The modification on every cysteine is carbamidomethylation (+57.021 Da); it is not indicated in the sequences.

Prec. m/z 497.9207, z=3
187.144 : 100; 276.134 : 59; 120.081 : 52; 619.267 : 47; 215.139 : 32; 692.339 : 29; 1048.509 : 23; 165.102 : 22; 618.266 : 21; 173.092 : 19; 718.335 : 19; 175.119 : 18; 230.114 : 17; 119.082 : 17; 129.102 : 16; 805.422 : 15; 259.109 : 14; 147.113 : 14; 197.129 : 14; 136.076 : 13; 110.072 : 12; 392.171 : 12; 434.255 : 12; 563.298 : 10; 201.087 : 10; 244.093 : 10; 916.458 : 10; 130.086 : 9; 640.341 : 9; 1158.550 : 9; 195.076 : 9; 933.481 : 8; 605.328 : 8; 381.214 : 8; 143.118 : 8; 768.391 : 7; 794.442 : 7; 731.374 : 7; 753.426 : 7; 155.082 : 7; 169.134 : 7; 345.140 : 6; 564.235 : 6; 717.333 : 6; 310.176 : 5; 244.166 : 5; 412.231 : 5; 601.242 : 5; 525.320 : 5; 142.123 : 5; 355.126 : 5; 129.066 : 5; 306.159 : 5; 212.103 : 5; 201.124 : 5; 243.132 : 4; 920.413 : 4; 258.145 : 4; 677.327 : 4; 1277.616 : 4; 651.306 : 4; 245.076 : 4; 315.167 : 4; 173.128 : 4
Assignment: TLTQDQIEEMRK
Conf.: high, 99%
Chemical formula: C61H106N18O23S; Monoisotopic mass: 1490.7399 Da; Share of listed intensity explained: 36%; Cleavages seen: 8 of 11; Residues the ladder does not order: T1-L2, T3-Q4, M10-R11
Fragment annotation:
129.10 y_1-H2O+
130.09 y_1-NH3+
147.11 y_1+
187.14 a_2+
197.13 b_2-H2O+
215.14 b_2+
345.14 internal TQD
434.26 y_3+
563.30 y_4+
692.34 y_5+
805.42 y_6+
916.46 y_7-NH3+
933.48 y_7+
1048.51 y_8+
1158.55 y_9-H2O+
1277.62 y_10+

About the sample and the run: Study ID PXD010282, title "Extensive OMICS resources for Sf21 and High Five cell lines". Species listed for the study: Spodoptera frugiperda and Trichoplusia ni. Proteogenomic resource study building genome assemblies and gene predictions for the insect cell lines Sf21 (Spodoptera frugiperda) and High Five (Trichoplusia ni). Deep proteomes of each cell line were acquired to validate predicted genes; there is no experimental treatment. Sample conditions: strain: Sf21; material: cells; extract: tryptic peptides, high pH reversed-phase prefractionated; method: MaxQuant Andromeda peak list, HCD FTMS. Peptides were produced with trypsin as the protease. Processing: isotope clusters collapsed and converted to charge 1; other peaks left as measured.